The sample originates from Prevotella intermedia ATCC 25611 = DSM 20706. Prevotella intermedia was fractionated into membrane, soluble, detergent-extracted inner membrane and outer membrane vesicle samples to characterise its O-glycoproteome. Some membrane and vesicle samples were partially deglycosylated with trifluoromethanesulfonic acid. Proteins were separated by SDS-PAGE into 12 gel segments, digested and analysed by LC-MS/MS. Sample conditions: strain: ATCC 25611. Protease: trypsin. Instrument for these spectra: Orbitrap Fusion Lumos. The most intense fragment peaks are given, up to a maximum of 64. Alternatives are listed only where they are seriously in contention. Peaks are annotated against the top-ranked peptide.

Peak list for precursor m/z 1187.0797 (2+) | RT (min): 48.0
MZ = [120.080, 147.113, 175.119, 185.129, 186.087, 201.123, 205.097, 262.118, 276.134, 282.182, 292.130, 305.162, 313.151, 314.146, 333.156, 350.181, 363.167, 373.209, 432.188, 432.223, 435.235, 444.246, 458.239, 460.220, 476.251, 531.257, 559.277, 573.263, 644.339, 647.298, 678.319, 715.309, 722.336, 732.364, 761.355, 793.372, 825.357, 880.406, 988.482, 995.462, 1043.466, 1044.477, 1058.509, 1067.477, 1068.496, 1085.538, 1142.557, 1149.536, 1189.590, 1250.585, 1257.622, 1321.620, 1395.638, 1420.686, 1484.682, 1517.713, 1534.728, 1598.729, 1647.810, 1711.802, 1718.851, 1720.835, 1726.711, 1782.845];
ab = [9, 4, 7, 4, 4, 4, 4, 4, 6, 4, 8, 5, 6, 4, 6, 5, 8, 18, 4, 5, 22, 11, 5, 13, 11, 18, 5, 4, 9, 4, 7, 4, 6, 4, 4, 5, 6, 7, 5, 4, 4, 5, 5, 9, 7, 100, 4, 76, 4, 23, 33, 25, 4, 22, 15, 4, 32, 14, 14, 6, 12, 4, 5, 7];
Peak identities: 1085.538 is y11-CH4SO | 1149.536 is y11 | 1257.622 is y13-CH4SO | 1534.728 is y15-CH4SO | 1321.620 is y13 | 1250.585 is y12 | 1420.686 is y14-CH4SO | 435.235 is y3 | 1484.682 is y14 | 1647.810 is y16-CH4SO | 1598.729 is y15 | 1718.851 is y17-CH4SO | 444.246 is b5 | 644.339 is b7-H2O | 120.080 is F immonium | 292.130 is int. SGF | 363.167 is int. SGFA | 175.119 is y1 | 1782.845 is y17 | 678.319 is y6 | 313.151 is int. TPGG | 1711.802 is y16 | 825.357 is y7 | 276.134 is int. GFA | 988.482 is y10-CH4SO | 761.355 is y7-CH4SO | 201.123 is b2 | 995.462 is y9 | 282.182 is b3-H2O
Peptide call: LSVSGFALNYATPGGLM[Oxidation]GGEPYR (medium) / ISVSGFALNYATPGGLM[Oxidation]GGEPYR (very low)
These differ only by I and L, which have the same mass.